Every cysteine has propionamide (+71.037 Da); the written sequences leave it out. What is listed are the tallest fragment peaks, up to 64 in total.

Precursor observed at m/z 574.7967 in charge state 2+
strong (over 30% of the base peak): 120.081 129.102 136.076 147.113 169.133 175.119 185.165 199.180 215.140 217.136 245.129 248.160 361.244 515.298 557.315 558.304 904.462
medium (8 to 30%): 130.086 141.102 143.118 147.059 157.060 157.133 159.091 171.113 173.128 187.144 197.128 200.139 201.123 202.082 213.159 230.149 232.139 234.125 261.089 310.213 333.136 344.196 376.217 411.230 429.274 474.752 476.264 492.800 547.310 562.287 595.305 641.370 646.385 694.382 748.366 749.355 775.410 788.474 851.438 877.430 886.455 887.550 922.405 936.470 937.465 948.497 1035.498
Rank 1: LLCWADAGTK (confidence 90%)
Modified residues: only the fixed ones
Molecular formula: C51H81N13O15S
Calculated mass: 1147.5696 Da
Explained intensity: 21%
Bonds covered: 7 of 9
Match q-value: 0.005
Precursor neutral mass: 1147.579 Da
Assignments:
147.113 y1
248.160 y2
376.217 y4
562.287 y6
748.366 y7
922.405 y8
1035.498 y9
129.102 y1-H2O
130.086 y1-NH3
230.149 y2-H2O
199.180 a2
159.091 immonium W

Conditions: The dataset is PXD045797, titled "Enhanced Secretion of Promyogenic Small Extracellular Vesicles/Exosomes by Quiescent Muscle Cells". In terms of species, the sample is from Mus musculus. Experimental condition: strain: C2C12A2 myoblast subclone; material: small extracellular vesicles (exosomes) from culture supernatant; extract: ultracentrifugation exosome pellet, SDS-PAGE in-gel trypsin digest. Protein digestion was performed with trypsin. The instrument was Orbitrap Exploris 240, and the fragmentation method was HCD.